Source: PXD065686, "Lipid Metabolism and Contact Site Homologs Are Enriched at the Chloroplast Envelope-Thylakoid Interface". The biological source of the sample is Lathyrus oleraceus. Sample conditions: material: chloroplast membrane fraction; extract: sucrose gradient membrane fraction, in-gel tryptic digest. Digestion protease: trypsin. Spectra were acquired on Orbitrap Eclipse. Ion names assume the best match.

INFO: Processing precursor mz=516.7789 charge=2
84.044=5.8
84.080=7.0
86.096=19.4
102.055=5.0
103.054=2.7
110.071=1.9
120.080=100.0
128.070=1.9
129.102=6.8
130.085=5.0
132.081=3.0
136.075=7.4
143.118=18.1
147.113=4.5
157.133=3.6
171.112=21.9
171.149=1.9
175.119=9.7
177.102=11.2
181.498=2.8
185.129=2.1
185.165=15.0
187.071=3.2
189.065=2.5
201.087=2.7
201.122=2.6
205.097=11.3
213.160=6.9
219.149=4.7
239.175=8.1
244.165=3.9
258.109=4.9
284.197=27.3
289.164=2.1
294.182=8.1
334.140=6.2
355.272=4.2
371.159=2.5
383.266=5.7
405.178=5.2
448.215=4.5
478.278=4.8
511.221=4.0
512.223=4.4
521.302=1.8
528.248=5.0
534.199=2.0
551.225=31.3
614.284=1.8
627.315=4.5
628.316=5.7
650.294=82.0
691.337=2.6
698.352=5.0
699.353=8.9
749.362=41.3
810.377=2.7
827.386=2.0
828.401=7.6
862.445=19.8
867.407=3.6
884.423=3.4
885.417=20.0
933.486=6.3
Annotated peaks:
- y1, 175.119
- y4, 448.215
- y5, 551.225
- y6, 650.294
- y7, 749.362
- y8, 862.445
- y9, 933.486
- b2, 171.112
- b3, 284.197
- b4, 383.266
- y5-NH3, 534.199
- a2, 143.118
- a4, 355.272
- internal AL-CO, 157.133
- internal AL, 185.129
- internal LV-CO, 185.165
- internal LV, 213.160
- immonium L/I, 86.096
Assignment: VALVVCTGDR
Reliability: 99%
Other possibilities: none found
PTMs: none | Error: -0.1 ppm | Matched intensity: 50% | Bonds covered: 7 of 9 | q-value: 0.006 | Measured neutral mass: 1031.543 Da | Residues whose order the peaks leave open: T7-D9